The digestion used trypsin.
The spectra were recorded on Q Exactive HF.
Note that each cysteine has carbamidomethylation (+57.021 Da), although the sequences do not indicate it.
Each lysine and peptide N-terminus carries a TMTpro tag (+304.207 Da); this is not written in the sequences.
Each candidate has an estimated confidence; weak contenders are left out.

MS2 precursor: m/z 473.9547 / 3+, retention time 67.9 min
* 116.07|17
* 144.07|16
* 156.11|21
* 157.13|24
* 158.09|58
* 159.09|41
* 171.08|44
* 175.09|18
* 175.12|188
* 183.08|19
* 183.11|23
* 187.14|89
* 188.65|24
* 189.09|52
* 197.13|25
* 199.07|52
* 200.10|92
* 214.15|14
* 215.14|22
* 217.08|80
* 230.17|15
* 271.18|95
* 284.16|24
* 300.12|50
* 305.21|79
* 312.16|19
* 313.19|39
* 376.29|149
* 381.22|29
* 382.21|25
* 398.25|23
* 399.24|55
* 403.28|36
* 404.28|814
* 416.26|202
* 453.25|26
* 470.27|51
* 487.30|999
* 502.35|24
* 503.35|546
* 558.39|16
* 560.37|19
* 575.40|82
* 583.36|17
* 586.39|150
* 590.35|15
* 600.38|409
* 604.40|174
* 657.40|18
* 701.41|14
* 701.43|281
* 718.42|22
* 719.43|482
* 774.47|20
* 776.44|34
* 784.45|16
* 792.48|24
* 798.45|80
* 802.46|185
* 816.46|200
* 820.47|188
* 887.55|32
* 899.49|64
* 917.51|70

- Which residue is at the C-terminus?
  R = arginine.

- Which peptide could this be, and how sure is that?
  VVTDTLAQIR (firm, 99%)

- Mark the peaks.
    487.30 y4+
  404.28 b1+
  503.35 b2+
  719.43 b4+
  600.38 y5+
  701.43 y6+
  416.26 y3+
  816.46 y7+
  175.12 y1+
  820.47 b5+
  802.46 b5-H2O+
  604.40 b3+
  586.39 b3-H2O+
  376.29 a1+
  271.18 y2-NH3+
  200.10 internal AQ
  187.14 internal TL-CO
  798.45 y7-H2O+
  217.08 internal TD
  305.21 tag ion
  917.51 y8+
  899.49 y8-H2O+
  158.09 y1-NH3+
  399.24 y3-NH3+
  189.09 internal TD-CO
  199.07 internal TD-H2O
  470.27 y4-NH3+
  313.19 internal LAQ
  197.13 internal TL-H2O
  792.48 a5+
  398.25 y3-H2O+
  215.14 internal TL
  583.36 y5-NH3+
  701.41 b4-H2O+

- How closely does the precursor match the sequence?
  By calculation the m/z is 473.9545, which means an error of +0.4 ppm.

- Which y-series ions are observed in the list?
  y1, y3, y4, y5, y6, y7 and y8.